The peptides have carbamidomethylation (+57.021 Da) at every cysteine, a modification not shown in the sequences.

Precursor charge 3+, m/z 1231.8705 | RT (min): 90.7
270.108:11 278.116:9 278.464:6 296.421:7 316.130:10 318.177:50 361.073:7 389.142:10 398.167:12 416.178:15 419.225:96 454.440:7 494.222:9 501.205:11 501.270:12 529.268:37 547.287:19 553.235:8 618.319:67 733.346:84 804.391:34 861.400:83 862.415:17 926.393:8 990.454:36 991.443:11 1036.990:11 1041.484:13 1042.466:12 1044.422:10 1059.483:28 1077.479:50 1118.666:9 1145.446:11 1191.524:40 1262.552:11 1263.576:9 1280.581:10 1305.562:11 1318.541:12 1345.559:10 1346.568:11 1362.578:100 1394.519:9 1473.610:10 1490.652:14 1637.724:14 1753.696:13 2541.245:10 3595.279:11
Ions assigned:
y3: 318.177
y4: 419.225
y5: 547.287
y6: 618.319
y7: 733.346
y8: 804.391
y9: 861.400
y10: 990.454
y11: 1077.479
y12: 1191.524
y13: 1305.562
y14: 1362.578
y15: 1490.652
y16: 1637.724
b4: 416.178
b5: 529.268
b10: 1059.483
y14-NH3: 1345.559
y15-NH3: 1473.610
b3-H2O: 270.108
b4-H2O: 398.167
b10-H2O: 1041.484
b10-NH3: 1042.466
b12-NH3: 1262.552
a5: 501.270
int YN: 278.116
int WE: 316.130
y14-NH3 M+1: 1346.568
ID: GETQINSDLTGYGQWEYNFQGNNSEGADAQTGNK (99%)
PTMs: none | Elemental formula: C155H225N45O61 | Theoretical neutral mass: 3692.5888 Da | Mass error: +0.2 ppm | Intensity explained: 81% | Cleavages seen: 17 of 33 | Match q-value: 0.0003 | Protein: Outer membrane porin F (ompF, P02931) | Organism: Escherichia coli | Stretches of unproven order: G1-Q4, N6-T10, G11-N18, G32-K34

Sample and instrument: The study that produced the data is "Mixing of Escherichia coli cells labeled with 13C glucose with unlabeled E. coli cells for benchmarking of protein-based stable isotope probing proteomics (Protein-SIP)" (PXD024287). Biological source: Escherichia coli. The sample: strain: K-12; material: cell pellet; medium: M9 minimal medium with glucose. Protein cleavage by trypsin. The instrument in this experiment was Q Exactive Plus; ions were fragmented by HCD.